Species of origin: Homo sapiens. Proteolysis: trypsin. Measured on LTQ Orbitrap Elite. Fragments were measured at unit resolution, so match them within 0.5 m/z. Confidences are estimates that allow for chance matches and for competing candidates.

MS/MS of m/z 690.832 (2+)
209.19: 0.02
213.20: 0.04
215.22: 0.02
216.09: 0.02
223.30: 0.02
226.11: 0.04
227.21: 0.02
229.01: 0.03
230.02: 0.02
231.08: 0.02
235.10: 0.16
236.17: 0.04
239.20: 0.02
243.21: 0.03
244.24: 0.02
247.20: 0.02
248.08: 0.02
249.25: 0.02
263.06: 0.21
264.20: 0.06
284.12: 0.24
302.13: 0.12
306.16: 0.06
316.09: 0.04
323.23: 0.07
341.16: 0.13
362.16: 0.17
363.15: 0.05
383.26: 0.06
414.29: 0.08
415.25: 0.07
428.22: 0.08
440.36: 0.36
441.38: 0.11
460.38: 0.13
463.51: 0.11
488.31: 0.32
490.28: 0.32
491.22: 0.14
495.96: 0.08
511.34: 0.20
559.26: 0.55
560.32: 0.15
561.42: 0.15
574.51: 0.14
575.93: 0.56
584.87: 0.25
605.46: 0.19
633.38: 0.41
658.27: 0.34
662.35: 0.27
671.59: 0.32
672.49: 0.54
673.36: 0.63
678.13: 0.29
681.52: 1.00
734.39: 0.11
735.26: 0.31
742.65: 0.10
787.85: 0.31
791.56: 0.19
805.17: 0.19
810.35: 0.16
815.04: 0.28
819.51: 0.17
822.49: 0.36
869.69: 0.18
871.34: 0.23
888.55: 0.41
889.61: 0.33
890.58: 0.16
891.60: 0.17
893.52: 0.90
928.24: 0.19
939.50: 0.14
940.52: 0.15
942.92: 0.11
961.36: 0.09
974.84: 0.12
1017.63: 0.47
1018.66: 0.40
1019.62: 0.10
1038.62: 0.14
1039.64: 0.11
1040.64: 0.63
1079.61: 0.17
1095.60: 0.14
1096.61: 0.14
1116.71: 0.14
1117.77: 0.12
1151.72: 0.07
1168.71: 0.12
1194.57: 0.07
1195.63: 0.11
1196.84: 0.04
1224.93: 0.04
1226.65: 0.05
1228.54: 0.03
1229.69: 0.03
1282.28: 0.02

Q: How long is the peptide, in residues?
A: 11 residues in total.

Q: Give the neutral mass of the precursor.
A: That works out to 1379.649 Da: (m/z − 1.00728) × 2.

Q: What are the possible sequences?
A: DPQFAEDYIFK(+8) (almost certain)

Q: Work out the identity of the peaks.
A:
- 213.20: b2
- 302.13: y2
- 323.23: b3-H2O
- 341.16: b3
- 460.38: a4
- 488.31: b4
- 559.26: b5
- 560.32: b5 iso1
- 561.42: y4-NH3
- 584.87: y9++
- 633.38: y10++
- 822.49: y6
- 893.52: y7
- 1040.64: y8
- 1079.61: b9
- 1151.72: y9-NH3
- 1168.71: y9
- 1226.65: b10

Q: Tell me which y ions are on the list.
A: y2, y6, y7, y8, y9 and y10.

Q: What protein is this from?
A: 5'-3' exoribonuclease 2 (XRN2, Q9H0D6), residues 757 to 767.

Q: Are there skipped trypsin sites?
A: None were missed.